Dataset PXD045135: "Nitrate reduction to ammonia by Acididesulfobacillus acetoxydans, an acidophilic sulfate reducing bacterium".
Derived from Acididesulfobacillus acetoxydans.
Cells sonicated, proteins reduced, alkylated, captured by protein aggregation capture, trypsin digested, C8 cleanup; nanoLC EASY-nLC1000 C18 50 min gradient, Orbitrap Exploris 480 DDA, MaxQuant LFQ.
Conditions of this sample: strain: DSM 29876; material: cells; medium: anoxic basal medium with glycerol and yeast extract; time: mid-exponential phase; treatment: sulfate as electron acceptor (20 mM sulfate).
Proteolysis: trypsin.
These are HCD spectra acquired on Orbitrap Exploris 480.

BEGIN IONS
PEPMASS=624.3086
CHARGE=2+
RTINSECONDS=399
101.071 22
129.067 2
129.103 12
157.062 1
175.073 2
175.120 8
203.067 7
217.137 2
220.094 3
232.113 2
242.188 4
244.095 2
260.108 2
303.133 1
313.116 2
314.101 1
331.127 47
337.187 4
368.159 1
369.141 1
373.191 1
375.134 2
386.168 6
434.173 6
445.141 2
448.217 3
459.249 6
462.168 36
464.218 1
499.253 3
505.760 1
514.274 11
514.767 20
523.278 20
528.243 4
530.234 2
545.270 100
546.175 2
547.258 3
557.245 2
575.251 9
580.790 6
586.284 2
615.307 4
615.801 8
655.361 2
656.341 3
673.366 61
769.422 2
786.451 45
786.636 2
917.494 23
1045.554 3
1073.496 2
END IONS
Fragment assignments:
175.120,y1
448.217,y4
545.270,y5
673.366,y6
337.187,y6++
786.451,y7
917.494,y8
459.249,y8++
1045.554,y9
523.278,y9++
580.790,y10++
203.067,b2
331.127,b3
462.168,b4
575.251,b5
1073.496,b10
528.243,y5-NH3
655.361,y6-H2O
656.341,y6-NH3
769.422,y7-NH3
514.274,y9-H2O++
514.767,y9-NH3++
313.116,b3-H2O
314.101,b3-NH3
445.141,b4-NH3
557.245,b5-H2O
464.218,b9-NH3++
175.073,a2
303.133,a3
434.173,a4
547.258,a5
615.307,precursor-H2O++
615.801,precursor-NH3++
232.113,QM-CO internal
242.188,IK internal
244.095,DQ internal
260.108,QM internal
373.191,QMI internal
375.134,DQM internal
101.071,imm(Q)
Sequence: SDQMIKPGSER
Conf.: 0.99
Also possible: n/a
Formula: C50H86N16O19S; Calculated mass: 1246.5976 Da; Mass error: +4.1 ppm; Bond coverage: 8 of 10; From protein: Acetolactate synthase (DEACI_2331, A0A8S0WP40); Location: 6-16; Precursor neutral mass: 1246.603 Da; Order not shown by the fragments: G8-E10